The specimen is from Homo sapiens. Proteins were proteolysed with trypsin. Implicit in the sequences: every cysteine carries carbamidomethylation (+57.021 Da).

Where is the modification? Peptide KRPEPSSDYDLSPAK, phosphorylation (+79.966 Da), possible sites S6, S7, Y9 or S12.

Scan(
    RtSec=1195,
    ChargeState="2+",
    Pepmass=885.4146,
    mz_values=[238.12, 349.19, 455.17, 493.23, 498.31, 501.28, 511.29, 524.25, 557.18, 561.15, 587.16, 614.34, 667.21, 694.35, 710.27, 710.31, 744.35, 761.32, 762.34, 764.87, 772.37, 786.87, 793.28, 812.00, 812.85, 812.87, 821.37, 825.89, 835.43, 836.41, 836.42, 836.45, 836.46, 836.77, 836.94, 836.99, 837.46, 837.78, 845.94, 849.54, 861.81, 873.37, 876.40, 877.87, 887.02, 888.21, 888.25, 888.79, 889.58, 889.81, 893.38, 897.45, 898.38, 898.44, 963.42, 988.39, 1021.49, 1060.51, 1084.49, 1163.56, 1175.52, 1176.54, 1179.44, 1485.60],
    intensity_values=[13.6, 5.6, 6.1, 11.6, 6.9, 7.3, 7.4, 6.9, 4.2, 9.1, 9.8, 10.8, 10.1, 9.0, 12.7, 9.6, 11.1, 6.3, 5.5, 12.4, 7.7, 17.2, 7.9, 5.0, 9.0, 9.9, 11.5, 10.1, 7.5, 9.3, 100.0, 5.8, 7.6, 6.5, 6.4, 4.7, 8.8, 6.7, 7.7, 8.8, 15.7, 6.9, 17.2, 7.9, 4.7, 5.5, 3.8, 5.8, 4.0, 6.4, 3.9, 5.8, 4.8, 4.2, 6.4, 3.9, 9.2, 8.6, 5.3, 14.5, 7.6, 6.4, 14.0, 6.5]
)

y6 at 710.31, b9 at 1060.51 and b10 at 1175.52 can be explained by S12 but not by Y9. S12 fits y6 at 710.31, b9 at 1060.51 and b10 at 1175.52; the alternative, S7, fails to. What is seen for y6 at 710.31, b9 at 1060.51 and b10 at 1175.52 fits S12 and does not fit S6. It sits on S12: KRPEPSSDYDLS[Phospho]PAK.

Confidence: 95%
Peak assignments: b4 = 511.29, y6 = 710.31, y14-H3PO4 2+ = 772.37, y14-NH3 2+ = 812.85, y14 2+ = 821.37, p-H3PO4 2+ = 836.42, y7 = 873.37, p-H2O 2+ = 876.40, y8 = 988.39, b9 = 1060.51, b10 = 1175.52, y13 = 1485.60